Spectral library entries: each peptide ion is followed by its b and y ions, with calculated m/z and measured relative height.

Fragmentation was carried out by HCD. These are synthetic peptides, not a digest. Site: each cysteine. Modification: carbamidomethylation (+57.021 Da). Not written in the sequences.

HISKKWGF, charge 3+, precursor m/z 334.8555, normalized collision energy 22
166.086 -> 73 y1
223.108 -> 19 y2
233.642 -> 6 b4++
251.150 -> 51 b2
297.690 -> 20 b5++
333.192 -> 3 y5++
338.182 -> 13 b3
376.708 -> 24 y6++
390.729 -> 34 b6++
409.187 -> 11 y3
419.240 -> 100 b7++
433.250 -> 52 y7++
466.277 -> 7 b4
537.282 -> 39 y4
594.372 -> 9 b5
665.377 -> 6 y5
752.409 -> 9 y6

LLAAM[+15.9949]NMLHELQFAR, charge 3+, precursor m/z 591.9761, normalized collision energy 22
175.119 -> 1 y1
227.175 -> 16 b2
298.213 -> 3 b3
369.250 -> 1 b4
393.224 -> 1 y3
450.738 -> 1 y7++
506.259 -> 1 b9++
507.280 -> 1 y8++
521.283 -> 1 y4
570.781 -> 1 b10++
572.800 -> 1 y9++
627.323 -> 1 b11++
629.822 -> 2 y10++
630.328 -> 1 b6
634.367 -> 1 y5
703.339 -> 5 y11++
738.858 -> 15 y12++
763.410 -> 1 y6
774.377 -> 100 y13++
830.919 -> 9 y14++
900.469 -> 1 y7

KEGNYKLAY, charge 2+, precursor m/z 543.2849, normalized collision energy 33
182.081 -> 100 y1
253.118 -> 63 y2
258.145 -> 9 b2
315.166 -> 3 b3
360.687 -> 5 b6++
366.202 -> 4 y3
417.229 -> 23 b7++
429.209 -> 6 b4
452.748 -> 34 b8++
494.297 -> 16 y4
592.273 -> 34 b5
657.361 -> 6 y5
720.367 -> 42 b6
771.404 -> 2 y6
828.425 -> 13 y7
833.452 -> 19 b7
904.489 -> 8 b8
957.468 -> 14 y8

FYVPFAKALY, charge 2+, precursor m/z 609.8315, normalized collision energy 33
182.081 -> 15 y1
311.139 -> 100 b2
405.231 -> 27 y7++
410.207 -> 3 b3
454.766 -> 4 y8++
494.297 -> 9 y4
565.334 -> 10 y5
712.403 -> 8 y6
809.456 -> 51 y7
908.524 -> 7 y8
1037.582 -> 5 b9

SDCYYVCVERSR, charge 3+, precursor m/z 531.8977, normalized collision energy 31
175.119 -> 3 y1
203.066 -> 14 b2
209.630 -> 1 y3++
262.151 -> 2 y2
274.151 -> 1 y4++
323.685 -> 1 y5++
363.097 -> 10 b3
403.701 -> 10 y6++
418.252 -> 3 y3
453.235 -> 27 y7++
526.160 -> 1 b4
534.766 -> 100 y8++
547.295 -> 1 y4
616.298 -> 99 y9++
646.363 -> 1 y5
689.224 -> 1 b5
696.313 -> 91 y10++
753.827 -> 15 y11++
806.394 -> 2 y6
905.462 -> 1 y7
1068.526 -> 1 y8

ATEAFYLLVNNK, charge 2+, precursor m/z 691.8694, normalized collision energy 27
147.113 -> 5 y1
173.092 -> 31 b2
261.156 -> 12 y2
302.135 -> 34 b3
373.172 -> 38 b4
375.199 -> 57 y3
432.253 -> 1 y7++
474.267 -> 56 y4
505.787 -> 2 y8++
520.240 -> 14 b5
587.351 -> 59 y5
605.827 -> 2 y10++
656.351 -> 1 y11++
683.304 -> 7 b6
700.435 -> 63 y6
796.388 -> 9 b7
863.499 -> 100 y7
909.472 -> 6 b8
1008.540 -> 3 b9
1010.567 -> 75 y8
1081.604 -> 46 y9
1210.647 -> 26 y10
1236.626 -> 1 b11
1311.694 -> 1 y11

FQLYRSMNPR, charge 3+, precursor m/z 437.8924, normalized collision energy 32
175.119 -> 14 y1
272.172 -> 7 y2
276.134 -> 9 b2
380.698 -> 5 y6++
386.215 -> 3 y3
389.218 -> 1 b3
462.229 -> 18 y7++
517.255 -> 2 y4
518.771 -> 100 y8++
582.801 -> 49 y9++
604.287 -> 11 y5

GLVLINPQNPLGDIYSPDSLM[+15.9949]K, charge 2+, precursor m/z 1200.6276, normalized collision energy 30
147.113 -> 1 y1
171.113 -> 10 b2
270.181 -> 100 b3
294.148 -> 12 y2
383.265 -> 77 b4
407.232 -> 4 y3
494.264 -> 12 y4
496.349 -> 16 b5
610.392 -> 8 b6
706.344 -> 51 y6
726.358 -> 3 y13++
793.376 -> 36 y7
895.935 -> 21 y16++
949.547 -> 5 b9
952.957 -> 4 y17++
956.439 -> 24 y8
1069.523 -> 15 y9
1184.550 -> 6 y10
1241.572 -> 16 y11
1354.656 -> 4 y12
1451.709 -> 35 y13
1565.752 -> 9 y14
1790.863 -> 16 y16
1904.906 -> 2 y17

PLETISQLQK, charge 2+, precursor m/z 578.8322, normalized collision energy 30
147.113 -> 80 y1
211.144 -> 91 b2
275.171 -> 12 y2
340.187 -> 42 b3
388.255 -> 16 y3
441.234 -> 23 b4
516.314 -> 9 y4
554.318 -> 11 b5
603.346 -> 40 y5
641.350 -> 11 b6
716.430 -> 26 y6
769.409 -> 12 b7
817.478 -> 54 y7
946.520 -> 100 y8
1059.604 -> 39 y9

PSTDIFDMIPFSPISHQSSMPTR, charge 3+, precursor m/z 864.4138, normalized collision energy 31
175.119 -> 7 y1
185.092 -> 17 b2
286.140 -> 7 b3
373.219 -> 16 y3
401.167 -> 65 b4
472.224 -> 5 y8++
504.260 -> 3 y4
514.251 -> 27 b5
515.740 -> 8 y9++
591.292 -> 4 y5
620.809 -> 25 y11++
661.319 -> 10 b6
664.325 -> 18 y12++
678.324 -> 14 y6
737.859 -> 4 y13++
776.346 -> 18 b7
786.385 -> 100 y14++
806.383 -> 15 y7
842.927 -> 13 y15++
907.387 -> 12 b8
943.441 -> 12 y8
957.459 -> 2 b17++
965.961 -> 4 y17++
1020.471 -> 11 b9
1030.474 -> 14 y9
1039.495 -> 9 y18++
1143.557 -> 2 y10
1153.551 -> 2 y20++
1240.610 -> 19 y11
1327.642 -> 6 y12
1474.711 -> 3 y13
1571.763 -> 26 y14

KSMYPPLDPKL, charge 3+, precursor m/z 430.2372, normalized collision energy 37
132.102 -> 19 y1
216.134 -> 6 b2
260.197 -> 34 y2
347.175 -> 13 b3
357.250 -> 100 y3
472.277 -> 7 y4
510.238 -> 65 b4
579.305 -> 9 b10++
585.361 -> 7 y5
607.291 -> 18 b5
682.413 -> 19 y6
779.466 -> 4 y7

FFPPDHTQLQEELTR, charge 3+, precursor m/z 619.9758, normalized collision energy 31
175.119 -> 13 y1
276.167 -> 6 y2
295.144 -> 12 b2
389.251 -> 7 y3
489.250 -> 6 b4
518.293 -> 11 y4
627.826 -> 6 y10++
647.336 -> 22 y5
685.339 -> 2 y11++
733.865 -> 22 y12++
775.394 -> 13 y6
782.392 -> 100 y13++
888.479 -> 7 y7
1016.537 -> 5 y8
1117.585 -> 4 y9
1254.644 -> 3 y10
1466.723 -> 2 y12

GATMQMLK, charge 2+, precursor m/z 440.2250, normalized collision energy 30
129.066 -> 46 b2
147.113 -> 74 y1
230.114 -> 25 b3
260.197 -> 40 y2
325.672 -> 8 y5++
361.154 -> 31 b4
376.196 -> 14 y6++
391.237 -> 41 y3
519.296 -> 78 y4
650.336 -> 93 y5
751.384 -> 100 y6